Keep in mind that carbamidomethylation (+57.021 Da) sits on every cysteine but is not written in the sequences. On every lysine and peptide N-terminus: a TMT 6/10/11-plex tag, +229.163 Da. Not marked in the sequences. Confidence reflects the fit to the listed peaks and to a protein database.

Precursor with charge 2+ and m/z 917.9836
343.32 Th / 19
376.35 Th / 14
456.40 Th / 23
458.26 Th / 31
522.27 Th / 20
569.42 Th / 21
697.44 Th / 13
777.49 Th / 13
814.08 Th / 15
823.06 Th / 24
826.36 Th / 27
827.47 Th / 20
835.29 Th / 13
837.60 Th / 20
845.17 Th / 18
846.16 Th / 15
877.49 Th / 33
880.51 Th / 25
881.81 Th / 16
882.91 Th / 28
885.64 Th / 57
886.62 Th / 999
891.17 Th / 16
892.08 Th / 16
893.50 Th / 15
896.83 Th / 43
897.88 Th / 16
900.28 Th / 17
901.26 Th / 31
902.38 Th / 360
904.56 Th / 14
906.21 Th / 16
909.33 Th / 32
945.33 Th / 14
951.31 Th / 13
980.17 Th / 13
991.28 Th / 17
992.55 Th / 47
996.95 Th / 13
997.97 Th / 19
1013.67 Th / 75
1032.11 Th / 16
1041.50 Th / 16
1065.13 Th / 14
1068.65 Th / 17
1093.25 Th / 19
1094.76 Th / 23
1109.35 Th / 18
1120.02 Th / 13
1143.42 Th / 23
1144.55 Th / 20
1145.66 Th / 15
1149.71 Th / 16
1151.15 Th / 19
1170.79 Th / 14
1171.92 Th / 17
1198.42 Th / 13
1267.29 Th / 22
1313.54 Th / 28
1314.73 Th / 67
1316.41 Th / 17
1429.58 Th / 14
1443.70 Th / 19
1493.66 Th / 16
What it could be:
1) LLIQESVWDEAM[Oxidation]R (0.90)
Elemental formula: C78[13C]4H132N19[15N]O25S
Calculated mass: 1833.9498 Da
Precursor error: +1.6 ppm
Bonds covered: 4 of 12
Source protein: Aldehyde dehydrogenase family 16 member A1 (ALDH16A1, Q8IZ83)
Stretches of unproven order: L1-L2, Q4-E5, S6-D9, E10-R13
Fragment annotation: {"456.40": "b2", "522.27": "y4", "569.42": "b3", "826.36": "b5", "1313.54": "b9"}

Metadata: Source species: Homo sapiens. Experimental condition: run type: fraction series; material: hiPSC-derived pancreatic endocrine cells and adult pancreatic islets (mixed in TMT pool); extract: basic pH reversed-phase peptide fraction. The peptides result from digestion with trypsin. Fragmentation was carried out by CID, with Orbitrap Fusion as the instrument. Fragment tolerance: 0.5 m/z.